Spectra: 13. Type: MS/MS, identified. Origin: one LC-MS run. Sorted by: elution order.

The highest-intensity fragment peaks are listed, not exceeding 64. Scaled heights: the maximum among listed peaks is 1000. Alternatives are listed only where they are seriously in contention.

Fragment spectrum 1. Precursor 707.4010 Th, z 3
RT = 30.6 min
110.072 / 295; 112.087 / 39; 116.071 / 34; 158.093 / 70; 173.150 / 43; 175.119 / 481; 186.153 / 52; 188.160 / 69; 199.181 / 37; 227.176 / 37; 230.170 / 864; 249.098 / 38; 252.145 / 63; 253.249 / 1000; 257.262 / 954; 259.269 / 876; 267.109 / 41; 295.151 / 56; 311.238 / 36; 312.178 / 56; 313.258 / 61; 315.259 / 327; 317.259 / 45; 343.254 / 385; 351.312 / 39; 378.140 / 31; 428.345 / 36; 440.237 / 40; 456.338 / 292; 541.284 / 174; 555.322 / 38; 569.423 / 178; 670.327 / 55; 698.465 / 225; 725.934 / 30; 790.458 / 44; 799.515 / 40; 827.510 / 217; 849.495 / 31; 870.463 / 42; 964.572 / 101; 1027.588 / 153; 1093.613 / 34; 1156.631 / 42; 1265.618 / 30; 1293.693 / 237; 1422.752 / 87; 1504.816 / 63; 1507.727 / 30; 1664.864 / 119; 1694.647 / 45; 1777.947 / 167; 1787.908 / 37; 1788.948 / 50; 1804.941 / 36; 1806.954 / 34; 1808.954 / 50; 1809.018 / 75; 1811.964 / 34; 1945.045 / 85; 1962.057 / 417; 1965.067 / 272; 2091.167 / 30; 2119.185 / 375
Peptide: [+229.1629]-ILLEEHEK[+229.1629]ETQHR, probability 0.99
Fragment matches: Imm-H 110.072, Imm-R-NH3 112.087, y1-NH3 158.093, y1 175.119, tag ion 230.170, y2-NH3 295.151, y2 312.178, a1 315.259, b1 343.254, a2 428.345, y3 440.237, b2 456.338, y4 541.284, b3 569.423, y5 670.327, b4 698.465, b8 2+ 725.934, b9 2+ 790.458, a5 799.515, b5 827.510, b6 964.572, y6 1027.588, b7 1093.613, y7 1156.631, y8 1293.693, y11 1664.864, y12 1777.947, b11 1809.018

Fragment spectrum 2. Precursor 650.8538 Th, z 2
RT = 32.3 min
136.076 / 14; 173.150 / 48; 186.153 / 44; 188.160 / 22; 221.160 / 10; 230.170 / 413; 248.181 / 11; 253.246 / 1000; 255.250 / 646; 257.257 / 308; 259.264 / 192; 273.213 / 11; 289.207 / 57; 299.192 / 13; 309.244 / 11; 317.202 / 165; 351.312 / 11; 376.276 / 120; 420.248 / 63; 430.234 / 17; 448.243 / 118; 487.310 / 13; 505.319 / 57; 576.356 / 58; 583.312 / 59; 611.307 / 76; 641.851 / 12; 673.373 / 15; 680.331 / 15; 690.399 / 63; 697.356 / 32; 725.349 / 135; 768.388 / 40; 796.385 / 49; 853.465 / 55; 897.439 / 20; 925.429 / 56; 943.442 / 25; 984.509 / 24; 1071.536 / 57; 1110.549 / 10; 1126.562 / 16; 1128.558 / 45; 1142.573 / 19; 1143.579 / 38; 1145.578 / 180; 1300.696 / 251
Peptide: [+229.1629]-SMYNAEK[+229.1629], probability 0.99
Fragment matches: Imm-Y 136.076, tag ion 230.170, a1 289.207, b1 317.202, y1 376.276, a2 420.248, b2-H2O 430.234, b2 448.243, y2-H2O 487.310, y2 505.319, y3 576.356, a3 583.312, b3 611.307, precursor-H2O 2+ 641.851, y4-NH3 673.373, y4 690.399, a4 697.356, b4 725.349, a5 768.388, b5 796.385, y5 853.465, a6 897.439, b6 925.429, y6 984.509, precursor 1300.696

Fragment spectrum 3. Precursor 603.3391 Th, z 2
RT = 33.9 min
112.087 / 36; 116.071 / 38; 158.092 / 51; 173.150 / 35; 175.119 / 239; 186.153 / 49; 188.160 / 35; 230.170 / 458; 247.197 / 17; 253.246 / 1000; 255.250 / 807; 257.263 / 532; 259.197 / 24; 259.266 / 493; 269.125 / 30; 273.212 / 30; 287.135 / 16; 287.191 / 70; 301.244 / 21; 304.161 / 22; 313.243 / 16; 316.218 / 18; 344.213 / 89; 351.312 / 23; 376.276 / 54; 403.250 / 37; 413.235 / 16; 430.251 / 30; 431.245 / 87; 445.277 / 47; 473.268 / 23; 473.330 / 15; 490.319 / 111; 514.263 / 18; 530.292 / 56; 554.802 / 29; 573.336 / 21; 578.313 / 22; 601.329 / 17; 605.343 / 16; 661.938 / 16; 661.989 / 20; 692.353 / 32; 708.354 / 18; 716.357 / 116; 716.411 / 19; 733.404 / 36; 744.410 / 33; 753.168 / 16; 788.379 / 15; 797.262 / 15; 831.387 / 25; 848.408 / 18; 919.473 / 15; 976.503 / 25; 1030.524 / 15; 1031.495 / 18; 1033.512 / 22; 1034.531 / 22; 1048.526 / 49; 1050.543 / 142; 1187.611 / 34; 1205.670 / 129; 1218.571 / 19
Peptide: [+229.1629]-GWGADNK[+229.1629], probability 0.90
Fragment matches: tag ion 230.170, a1 259.197, b1 287.191, y1 376.276, a2 445.277, b2 473.268, y2 490.319, b3 530.292, a4 573.336, b4 601.329, y3 605.343, b5 716.357, y5 733.404, precursor 1205.670

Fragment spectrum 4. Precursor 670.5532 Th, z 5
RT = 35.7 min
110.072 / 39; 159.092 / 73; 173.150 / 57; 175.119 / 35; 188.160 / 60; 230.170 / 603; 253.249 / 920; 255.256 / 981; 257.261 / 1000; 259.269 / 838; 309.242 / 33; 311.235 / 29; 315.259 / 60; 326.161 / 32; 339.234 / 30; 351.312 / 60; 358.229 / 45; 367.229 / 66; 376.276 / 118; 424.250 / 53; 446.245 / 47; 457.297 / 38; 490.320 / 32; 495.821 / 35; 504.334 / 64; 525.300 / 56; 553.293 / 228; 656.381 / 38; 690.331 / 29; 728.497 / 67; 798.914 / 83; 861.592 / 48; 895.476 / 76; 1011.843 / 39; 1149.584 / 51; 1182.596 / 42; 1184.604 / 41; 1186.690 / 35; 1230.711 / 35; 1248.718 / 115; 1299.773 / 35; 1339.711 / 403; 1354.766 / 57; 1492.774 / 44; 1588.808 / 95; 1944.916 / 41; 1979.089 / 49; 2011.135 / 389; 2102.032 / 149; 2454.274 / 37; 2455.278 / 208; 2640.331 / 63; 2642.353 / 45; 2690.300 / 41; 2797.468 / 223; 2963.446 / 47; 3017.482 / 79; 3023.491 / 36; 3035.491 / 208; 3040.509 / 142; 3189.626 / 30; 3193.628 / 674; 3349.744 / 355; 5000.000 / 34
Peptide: [+229.1629]-HGEWRPSYEK[+229.1629]QEDEEEK[+229.1629]QK[+229.1629], probability 0.90
Fragment matches: Imm-H 110.072, Imm-W 159.092, tag ion 230.170, a1 339.234, b1 367.229, y1 376.276, b2 424.250, y4 2+ 495.821, y2 504.334, a3 525.300, b3 553.293, y3 861.592, b5 895.476, y6-H2O 1230.711, y6 1248.718, y14 2454.274

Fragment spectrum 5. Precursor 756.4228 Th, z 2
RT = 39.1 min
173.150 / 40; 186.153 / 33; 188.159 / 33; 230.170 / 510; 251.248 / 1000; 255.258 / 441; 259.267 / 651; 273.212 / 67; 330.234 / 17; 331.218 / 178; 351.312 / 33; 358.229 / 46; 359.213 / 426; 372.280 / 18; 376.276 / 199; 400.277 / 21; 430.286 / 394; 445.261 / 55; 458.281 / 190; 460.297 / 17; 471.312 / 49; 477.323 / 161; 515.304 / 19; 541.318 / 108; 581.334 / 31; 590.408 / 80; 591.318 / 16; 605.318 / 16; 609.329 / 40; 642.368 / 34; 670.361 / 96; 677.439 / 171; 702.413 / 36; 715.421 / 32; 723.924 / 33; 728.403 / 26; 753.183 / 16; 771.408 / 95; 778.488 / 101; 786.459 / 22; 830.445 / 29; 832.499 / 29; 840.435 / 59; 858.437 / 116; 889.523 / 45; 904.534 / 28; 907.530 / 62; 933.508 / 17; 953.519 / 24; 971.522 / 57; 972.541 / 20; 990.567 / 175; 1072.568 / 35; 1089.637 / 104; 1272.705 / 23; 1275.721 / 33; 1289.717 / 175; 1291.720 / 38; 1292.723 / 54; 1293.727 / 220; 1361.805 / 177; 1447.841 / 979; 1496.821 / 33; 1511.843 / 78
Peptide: [+229.1629]-EVM[+15.9949]ETSLTK[+229.1629], probability 0.99
Fragment matches: tag ion 230.170, a1 331.218, b1 359.213, y1 376.276, a2 430.286, y6-H2O 2+ 445.261, b2 458.281, y2-NH3 460.297, y2 477.323, b3-CH4SO 541.318, y3 590.408, b3 605.318, b4-CH4SO 670.361, y4 677.439, b5-CH4SO 771.408, y5 778.488, b6-CH4SO 858.437, y6-H2O 889.523, y6 907.530, b7-CH4SO 971.522, y7-CH4SO 990.567, b8-CH4SO 1072.568, y8-CH4SO 1089.637, precursor 1511.843

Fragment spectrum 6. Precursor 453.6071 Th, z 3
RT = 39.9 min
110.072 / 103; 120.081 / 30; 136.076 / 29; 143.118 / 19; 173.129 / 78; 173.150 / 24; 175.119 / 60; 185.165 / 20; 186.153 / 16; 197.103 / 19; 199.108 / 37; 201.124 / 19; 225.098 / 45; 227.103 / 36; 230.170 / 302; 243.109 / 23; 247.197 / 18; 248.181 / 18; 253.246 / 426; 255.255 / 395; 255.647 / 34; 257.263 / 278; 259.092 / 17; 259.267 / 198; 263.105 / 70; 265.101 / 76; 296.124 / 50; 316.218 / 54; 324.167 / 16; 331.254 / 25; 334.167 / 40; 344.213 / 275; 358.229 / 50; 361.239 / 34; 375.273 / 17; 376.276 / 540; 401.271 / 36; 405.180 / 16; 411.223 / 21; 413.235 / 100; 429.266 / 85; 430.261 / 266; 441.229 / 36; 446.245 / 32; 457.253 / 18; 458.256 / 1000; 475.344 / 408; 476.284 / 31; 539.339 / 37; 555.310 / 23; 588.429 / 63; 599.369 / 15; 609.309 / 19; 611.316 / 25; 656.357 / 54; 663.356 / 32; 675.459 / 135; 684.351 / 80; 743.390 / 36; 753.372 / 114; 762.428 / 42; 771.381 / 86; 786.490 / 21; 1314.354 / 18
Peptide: [+229.1629]-NNPESLVK[+229.1629], probability 0.99
Fragment matches: int SL-CO 173.129, int PE-CO 199.108, int SL 201.124, int PE 227.103, tag ion 230.170, a1 316.218, b1 344.213, y1 376.276, a2 430.261, b2-NH3 441.229, b2 458.256, y2 475.344, b3 555.310, y3 588.429, a4 656.357, y4 675.459, b4 684.351, a5 743.390, b5-H2O 753.372, b5 771.381, y5-H2O 786.490

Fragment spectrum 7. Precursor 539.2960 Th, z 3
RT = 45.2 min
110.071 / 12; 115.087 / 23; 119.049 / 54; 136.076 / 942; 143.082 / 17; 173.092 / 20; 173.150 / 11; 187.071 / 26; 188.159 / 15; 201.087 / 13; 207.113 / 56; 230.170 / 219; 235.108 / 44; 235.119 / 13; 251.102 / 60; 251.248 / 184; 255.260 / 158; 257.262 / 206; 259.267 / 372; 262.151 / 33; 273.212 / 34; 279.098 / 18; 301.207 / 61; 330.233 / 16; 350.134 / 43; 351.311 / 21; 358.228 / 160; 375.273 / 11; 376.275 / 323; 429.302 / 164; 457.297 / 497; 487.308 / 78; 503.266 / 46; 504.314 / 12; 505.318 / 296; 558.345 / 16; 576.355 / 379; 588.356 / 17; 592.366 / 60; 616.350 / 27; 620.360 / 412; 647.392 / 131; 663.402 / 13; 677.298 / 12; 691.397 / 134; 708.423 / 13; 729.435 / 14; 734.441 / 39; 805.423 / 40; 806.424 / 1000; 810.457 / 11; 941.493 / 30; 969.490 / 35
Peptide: [+229.1629]-AGVYADYAAEK[+229.1629], probability 0.99
Fragment matches: int AA-CO 115.087, Imm-Y 136.076, int AA 143.082, int AE-CO 173.092, int AD 187.071, int AE 201.087, int YA-CO 207.113, tag ion 230.170, int YA 235.108, int DY-CO 251.102, a1 273.212, int DY 279.098, b1 301.207, a2 330.233, int YAD 350.134, b2 358.228, y1 376.275, a3 429.302, b3 457.297, y2-H2O 487.308, y2 505.318, y3-H2O 558.345, y3 576.355, a4 592.366, b4 620.360, y4 647.392, a5 663.402, b5 691.397, b6 806.424, y5 810.457, a7 941.493, b7 969.490

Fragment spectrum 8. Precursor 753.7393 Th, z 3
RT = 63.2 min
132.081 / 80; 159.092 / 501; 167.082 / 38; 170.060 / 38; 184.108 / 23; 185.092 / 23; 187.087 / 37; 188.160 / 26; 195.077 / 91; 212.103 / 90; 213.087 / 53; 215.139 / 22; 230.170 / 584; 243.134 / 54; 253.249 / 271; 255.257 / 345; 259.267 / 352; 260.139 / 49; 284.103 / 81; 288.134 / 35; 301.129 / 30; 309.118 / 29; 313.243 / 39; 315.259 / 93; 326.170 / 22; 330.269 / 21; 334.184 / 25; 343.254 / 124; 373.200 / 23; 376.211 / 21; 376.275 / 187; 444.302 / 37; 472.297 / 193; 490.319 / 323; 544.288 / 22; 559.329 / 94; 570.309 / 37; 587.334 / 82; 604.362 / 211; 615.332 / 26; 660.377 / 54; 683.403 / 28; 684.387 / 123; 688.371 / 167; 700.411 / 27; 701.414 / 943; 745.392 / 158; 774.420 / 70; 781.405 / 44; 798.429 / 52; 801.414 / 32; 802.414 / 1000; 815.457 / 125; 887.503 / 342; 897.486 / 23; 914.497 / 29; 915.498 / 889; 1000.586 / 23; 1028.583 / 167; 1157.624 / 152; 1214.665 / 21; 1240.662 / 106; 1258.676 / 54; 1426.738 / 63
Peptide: [+229.1629]-IESEGGLIETWNPNNK[+229.1629], probability 0.99
Fragment matches: Imm-W 159.092, int NP-CO 184.108, int NP 212.103, int IE-CO 215.139, tag ion 230.170, int IE 243.134, int TW-CO 260.139, int TW 288.134, int WN 301.129, a1 315.259, b1 343.254, y1 376.275, a2 444.302, b2 472.297, y2 490.319, b3 559.329, y3-NH3 587.334, y3 604.362, a4 660.377, y4-H2O 683.403, y4-NH3 684.387, b4 688.371, y4 701.414, b5 745.392, a6 774.420, y5-NH3 798.429, b6 802.414, y5 815.457, a7 887.503, b7-H2O 897.486, b7 915.498, a8 1000.586, b8 1028.583, b9 1157.624, b10-H2O 1240.662, b10 1258.676, b11-H2O 1426.738

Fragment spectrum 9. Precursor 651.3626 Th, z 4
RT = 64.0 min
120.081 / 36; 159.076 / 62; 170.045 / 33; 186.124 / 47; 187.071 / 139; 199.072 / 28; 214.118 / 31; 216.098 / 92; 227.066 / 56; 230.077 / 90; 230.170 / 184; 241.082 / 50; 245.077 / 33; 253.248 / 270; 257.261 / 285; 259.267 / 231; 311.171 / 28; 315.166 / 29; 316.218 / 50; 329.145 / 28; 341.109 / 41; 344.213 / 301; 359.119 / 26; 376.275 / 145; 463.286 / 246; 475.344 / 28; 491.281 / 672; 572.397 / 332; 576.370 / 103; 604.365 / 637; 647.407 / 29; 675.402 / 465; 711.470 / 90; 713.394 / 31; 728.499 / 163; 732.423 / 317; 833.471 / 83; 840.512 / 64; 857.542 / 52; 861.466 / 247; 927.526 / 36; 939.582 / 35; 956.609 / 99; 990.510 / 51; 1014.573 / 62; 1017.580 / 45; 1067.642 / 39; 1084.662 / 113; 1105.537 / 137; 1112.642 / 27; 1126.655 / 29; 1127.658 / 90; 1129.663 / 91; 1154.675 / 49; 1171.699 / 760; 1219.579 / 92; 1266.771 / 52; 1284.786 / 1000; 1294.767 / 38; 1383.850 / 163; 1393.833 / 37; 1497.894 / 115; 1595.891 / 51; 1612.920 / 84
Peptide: [+229.1629]-NFLAGEEDNVISQVERPVK[+229.1629], probability 0.99
Fragment matches: Imm-F 120.081, int GE-CO 159.076, int NV-CO 186.124, int GE 187.071, int NV 214.118, int SQ 216.098, int ED-H2O 227.066, int DN 230.077, tag ion 230.170, int ED 245.077, int SQV 315.166, a1 316.218, int DNV 329.145, int EDN-H2O 341.109, b1 344.213, int EDN 359.119, y1 376.275, a2 463.286, y2 475.344, b2 491.281, y3 572.397, a3 576.370, b3 604.365, a4 647.407, b4 675.402, y4-NH3 711.470, y4 728.499, b5 732.423, a6 833.471, y5-NH3 840.512, y5 857.542, b6 861.466, y6-NH3 939.582, y6 956.609, b7 990.510, y7-NH3 1067.642, y7 1084.662, b8 1105.537, y8-NH3 1154.675, y8 1171.699, b9 1219.579, y9-H2O 1266.771, y9 1284.786, y10 1383.850, y11 1497.894, y12-NH3 1595.891, y12 1612.920

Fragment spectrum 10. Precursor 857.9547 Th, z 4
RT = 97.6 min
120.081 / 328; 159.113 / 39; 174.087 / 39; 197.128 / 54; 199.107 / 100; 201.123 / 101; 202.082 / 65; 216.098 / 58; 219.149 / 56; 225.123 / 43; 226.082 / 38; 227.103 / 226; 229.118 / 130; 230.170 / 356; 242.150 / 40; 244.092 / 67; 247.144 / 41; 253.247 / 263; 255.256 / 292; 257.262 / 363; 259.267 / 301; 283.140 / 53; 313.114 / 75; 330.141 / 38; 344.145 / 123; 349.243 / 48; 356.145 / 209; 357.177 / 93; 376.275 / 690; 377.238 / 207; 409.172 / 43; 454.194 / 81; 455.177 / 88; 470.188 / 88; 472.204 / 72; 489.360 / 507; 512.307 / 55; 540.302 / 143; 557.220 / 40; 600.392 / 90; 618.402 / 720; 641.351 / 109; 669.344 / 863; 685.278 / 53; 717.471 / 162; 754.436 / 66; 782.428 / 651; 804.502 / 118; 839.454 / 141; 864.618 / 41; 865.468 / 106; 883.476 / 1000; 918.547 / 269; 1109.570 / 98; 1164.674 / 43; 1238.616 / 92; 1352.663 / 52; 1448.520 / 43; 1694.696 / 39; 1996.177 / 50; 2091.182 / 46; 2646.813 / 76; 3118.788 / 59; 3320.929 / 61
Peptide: [+229.1629]-FYEITPEENSQLQDLDIFVNSVEIK[+229.1629], probability 0.99
Fragment matches: Imm-F 120.081, int NS-CO 174.087, int TP 199.107, int DL-CO 201.123, int NS 202.082, int SQ 216.098, int FV-CO 219.149, int EN-H2O 226.082, int PE 227.103, int DL 229.118, tag ion 230.170, int QL 242.150, int EN 244.092, int FV 247.144, int NSQ 330.141, int DLD 344.145, a1 349.243, int PEE 356.145, int LQD 357.177, y1 376.275, b1 377.238, int PEEN 470.188, int QDLD 472.204, y2 489.360, a2 512.307, b2 540.302, int PEENS 557.220, y3-H2O 600.392, y3 618.402, a3 641.351, b3 669.344, int PEENSQ 685.278, y4 717.471, a4 754.436, b4 782.428, y5 804.502, b5-H2O 865.468, b5 883.476, y6 918.547, b7 1109.570, y8 1164.674, b8 1238.616, b9 1352.663

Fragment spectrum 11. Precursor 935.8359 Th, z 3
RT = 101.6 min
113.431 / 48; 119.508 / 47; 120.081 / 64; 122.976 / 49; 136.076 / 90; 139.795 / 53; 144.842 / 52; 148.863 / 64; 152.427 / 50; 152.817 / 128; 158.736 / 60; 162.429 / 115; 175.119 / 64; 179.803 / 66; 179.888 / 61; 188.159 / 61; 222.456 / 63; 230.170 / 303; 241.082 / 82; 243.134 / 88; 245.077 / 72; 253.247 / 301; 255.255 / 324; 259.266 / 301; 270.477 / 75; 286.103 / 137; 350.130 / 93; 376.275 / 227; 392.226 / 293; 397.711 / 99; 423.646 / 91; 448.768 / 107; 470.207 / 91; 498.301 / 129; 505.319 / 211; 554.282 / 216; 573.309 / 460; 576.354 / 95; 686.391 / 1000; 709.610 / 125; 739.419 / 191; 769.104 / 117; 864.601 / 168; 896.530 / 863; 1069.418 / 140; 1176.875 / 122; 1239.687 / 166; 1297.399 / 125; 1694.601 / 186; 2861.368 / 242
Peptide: [+229.1629]-EVDLPLVEDVLESAAQEYAEK[+229.1629], probability 0.90
Fragment matches: Imm-Y 136.076, tag ion 230.170, y1 376.275, y2 505.319, int PLVED 554.282, b3 573.309, y3 576.354, b4 686.391, y4 739.419, b6 896.530

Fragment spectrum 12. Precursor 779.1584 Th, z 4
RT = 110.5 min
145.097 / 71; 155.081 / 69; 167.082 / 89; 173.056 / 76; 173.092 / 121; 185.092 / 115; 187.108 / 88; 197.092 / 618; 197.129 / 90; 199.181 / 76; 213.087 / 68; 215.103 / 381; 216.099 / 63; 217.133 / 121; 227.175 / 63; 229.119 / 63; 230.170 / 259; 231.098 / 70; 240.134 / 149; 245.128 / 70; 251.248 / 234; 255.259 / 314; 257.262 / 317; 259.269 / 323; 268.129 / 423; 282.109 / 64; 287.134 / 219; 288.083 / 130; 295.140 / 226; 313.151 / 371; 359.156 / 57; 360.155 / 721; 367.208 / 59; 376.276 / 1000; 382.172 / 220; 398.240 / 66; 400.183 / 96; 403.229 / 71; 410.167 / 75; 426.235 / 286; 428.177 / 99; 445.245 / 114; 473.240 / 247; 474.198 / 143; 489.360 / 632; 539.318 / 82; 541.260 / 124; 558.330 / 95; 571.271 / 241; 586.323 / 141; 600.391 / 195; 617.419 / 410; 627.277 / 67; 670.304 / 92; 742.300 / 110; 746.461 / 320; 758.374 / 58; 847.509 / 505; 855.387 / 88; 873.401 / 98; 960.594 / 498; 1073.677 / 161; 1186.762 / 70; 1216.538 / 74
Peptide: [+42.0106]-ATANPFDLLGDDVEDPSQLILTEQLK[+229.1629], probability 0.90
Fragment matches: int TA-CO 145.097, int TA-H2O 155.081, int PS-H2O 167.082, int GD 173.056, int TA 173.092, int PS 185.092, a2 187.108, b2-H2O 197.092, int LL-CO 199.181, int DP 213.087, b2 215.103, int SQ 216.099, int PF-CO 217.133, int LL 227.175, int DL 229.119, tag ion 230.170, int TE 231.098, int PF 245.128, b3-H2O 268.129, int TAN 287.134, int GDD 288.083, int PSQ-H2O 295.140, int PSQ 313.151, int TEQ 359.156, int PFD 360.155, y1 376.276, b4-H2O 382.172, b4 400.183, int PSQL 426.235, int DPSQ 428.177, int PFDL 473.240, int NPFD 474.198, y2 489.360, int PSQLI 539.318, int PFDLL 586.323, y3-NH3 600.391, y3 617.419, b6-NH3 627.277, b7-NH3 742.300, y4 746.461, y5 847.509, b8-NH3 855.387, y6 960.594, y7 1073.677, y8 1186.762

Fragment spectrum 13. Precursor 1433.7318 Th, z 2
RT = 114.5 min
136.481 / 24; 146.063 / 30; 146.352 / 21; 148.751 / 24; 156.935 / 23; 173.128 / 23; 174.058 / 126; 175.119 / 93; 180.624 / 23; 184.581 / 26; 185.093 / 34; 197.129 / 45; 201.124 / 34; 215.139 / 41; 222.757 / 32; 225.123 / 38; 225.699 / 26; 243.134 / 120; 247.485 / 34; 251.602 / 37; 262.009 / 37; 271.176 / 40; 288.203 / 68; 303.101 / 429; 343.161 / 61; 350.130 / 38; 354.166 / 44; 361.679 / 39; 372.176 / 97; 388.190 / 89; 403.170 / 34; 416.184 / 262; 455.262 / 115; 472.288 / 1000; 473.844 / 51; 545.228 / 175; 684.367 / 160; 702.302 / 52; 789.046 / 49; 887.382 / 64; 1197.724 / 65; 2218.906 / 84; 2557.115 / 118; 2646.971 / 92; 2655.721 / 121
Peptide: [+42.0106]-MEIELNDLIADLQSLNQSLPDPSLR, probability 0.90
Fragment matches: a1 146.063, int SL-CO 173.128, b1 174.058, y1 175.119, int PS 185.093, int SL 201.124, int EI-CO 215.139, int EI-H2O 225.123, int EI 243.134, y2-NH3 271.176, y2 288.203, b2 303.101, int LND 343.161, int EIE-H2O 354.166, int EIE 372.176, a3 388.190, b3 416.184, y4-NH3 455.262, y4 472.288, b4 545.228, y6 684.367, b7 887.382

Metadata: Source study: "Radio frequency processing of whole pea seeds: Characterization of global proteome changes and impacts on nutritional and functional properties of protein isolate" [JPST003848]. The sample was taken from Lathyrus oleraceus subsp. oleraceus. Yellow pea seeds were treated with radio frequency processing and the protein isolate was analysed by TMT-labelled global proteomics. Runs are fractions of two TMT plexes; the mixed conditions are labelled within each run. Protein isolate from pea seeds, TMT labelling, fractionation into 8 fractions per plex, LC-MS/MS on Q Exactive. Conditions of this sample: material: seed protein isolate. Digested with trypsin. Recorded on Q Exactive.